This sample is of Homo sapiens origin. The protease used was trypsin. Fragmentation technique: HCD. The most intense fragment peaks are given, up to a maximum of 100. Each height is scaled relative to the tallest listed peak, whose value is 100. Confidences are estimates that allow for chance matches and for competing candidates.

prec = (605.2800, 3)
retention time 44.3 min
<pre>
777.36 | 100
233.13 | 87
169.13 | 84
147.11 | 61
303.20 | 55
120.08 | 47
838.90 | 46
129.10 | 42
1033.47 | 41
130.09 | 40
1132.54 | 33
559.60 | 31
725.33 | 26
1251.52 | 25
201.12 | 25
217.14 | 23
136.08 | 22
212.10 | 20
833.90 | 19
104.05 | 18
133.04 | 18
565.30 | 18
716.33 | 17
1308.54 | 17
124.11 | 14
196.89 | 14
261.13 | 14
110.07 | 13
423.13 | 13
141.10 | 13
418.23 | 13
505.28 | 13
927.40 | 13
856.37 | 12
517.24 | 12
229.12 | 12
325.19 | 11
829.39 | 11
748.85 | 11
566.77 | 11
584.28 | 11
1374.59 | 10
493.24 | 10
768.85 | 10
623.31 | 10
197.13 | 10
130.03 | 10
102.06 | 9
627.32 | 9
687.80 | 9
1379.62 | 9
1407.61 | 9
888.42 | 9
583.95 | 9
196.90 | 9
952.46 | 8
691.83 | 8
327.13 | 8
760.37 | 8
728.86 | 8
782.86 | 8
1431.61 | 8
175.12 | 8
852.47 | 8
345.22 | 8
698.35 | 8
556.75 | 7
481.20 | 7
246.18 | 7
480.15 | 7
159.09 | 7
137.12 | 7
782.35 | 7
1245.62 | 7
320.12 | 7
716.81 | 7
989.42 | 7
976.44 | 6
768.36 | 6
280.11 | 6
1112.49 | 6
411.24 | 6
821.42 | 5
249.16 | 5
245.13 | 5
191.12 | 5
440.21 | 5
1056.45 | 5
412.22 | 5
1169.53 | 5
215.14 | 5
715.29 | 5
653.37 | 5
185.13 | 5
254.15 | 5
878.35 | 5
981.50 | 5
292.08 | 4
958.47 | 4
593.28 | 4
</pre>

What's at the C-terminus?
Lysine, symbol K.

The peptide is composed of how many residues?
16 residues in total.

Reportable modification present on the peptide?
Yes, specifically oxidation on M1 and carbamidomethylation on C11.

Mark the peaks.
- 102.06: Imm-E
- 104.05: Imm-M
- 120.08: Imm-F
- 129.10: y(1)-H2O
- 130.09: y(1)-NH3
- 133.04: Imm-C(cam)
- 147.11: y(1)
- 197.13: b(2)-CH4SO
- 233.13: a(2)
- 246.18: y(2)
- 254.15: b(3)-CH4SO
- 261.13: b(2)
- 303.20: y(3)
- 320.12: internal FDG
- 418.23: y(4)
- 423.13: internal C[+57.0215]FD
- 480.15: internal C[+57.0215]FDG
- 565.30: y(5)
- 583.95: prec-CH4SO(3+)
- 584.28: prec-CH4SO(3+)+i
- 691.83: y(12)(2+)
- 725.33: y(6)
- 748.85: y(13)(2+)
- 768.36: y(14)-H2O(2+)
- 768.85: y(14)-NH3(2+)
- 777.36: y(14)(2+)
- 833.90: y(15)(2+)
- 856.37: y(7)
- 927.40: y(8)
- 958.47: b(9)
- 1056.45: y(9)
- 1169.53: y(10)

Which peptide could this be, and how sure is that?
M[+15.9949]LGNGRLEAMC[+57.0215]FDGVK
ID confidence: very high
Close rivals: none in contention

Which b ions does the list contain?
b2 and b9.

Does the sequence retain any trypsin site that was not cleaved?
n = 1; after R6.

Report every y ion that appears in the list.
y1, y2, y3, y4, y5, y6, y7, y8, y9, y10, y12, y13, y14 and y15.